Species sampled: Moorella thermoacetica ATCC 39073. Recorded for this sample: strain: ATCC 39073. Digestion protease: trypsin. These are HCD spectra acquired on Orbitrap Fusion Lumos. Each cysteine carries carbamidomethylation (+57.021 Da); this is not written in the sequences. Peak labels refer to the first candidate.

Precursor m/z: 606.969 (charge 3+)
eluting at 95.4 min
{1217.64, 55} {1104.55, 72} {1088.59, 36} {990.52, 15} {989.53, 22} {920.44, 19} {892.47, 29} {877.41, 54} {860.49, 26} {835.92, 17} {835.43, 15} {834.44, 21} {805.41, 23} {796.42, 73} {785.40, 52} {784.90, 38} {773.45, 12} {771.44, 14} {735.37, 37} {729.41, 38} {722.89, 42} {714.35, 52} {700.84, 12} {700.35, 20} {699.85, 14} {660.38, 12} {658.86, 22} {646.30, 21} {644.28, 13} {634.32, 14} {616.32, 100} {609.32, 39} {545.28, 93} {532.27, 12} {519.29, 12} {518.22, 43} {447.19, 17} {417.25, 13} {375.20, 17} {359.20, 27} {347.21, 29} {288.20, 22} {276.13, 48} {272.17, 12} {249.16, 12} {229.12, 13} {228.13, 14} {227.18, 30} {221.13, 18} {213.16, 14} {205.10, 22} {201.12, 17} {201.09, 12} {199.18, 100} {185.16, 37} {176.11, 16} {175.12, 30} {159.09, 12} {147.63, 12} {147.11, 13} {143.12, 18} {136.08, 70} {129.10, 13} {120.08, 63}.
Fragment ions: y1 (147.11), y4 (519.29), y5 (634.32), y6 (735.37), y7 (834.44), b2 (229.12), y1-H2O (129.10), y5-H2O (616.32), a2 (201.12)
ID: LDPETMQGLVTDVCLK 90%
Modifications: only the fixed ones; Formula: C77H131N19O27S2; Monoisotopic mass: 1817.8903 Da; Share of listed intensity explained: 12%; Bonds covered: 6 of 15; Measured neutral mass: 1817.885 Da; Stretches of unproven order: L1-D2, P3-L9, V13-L15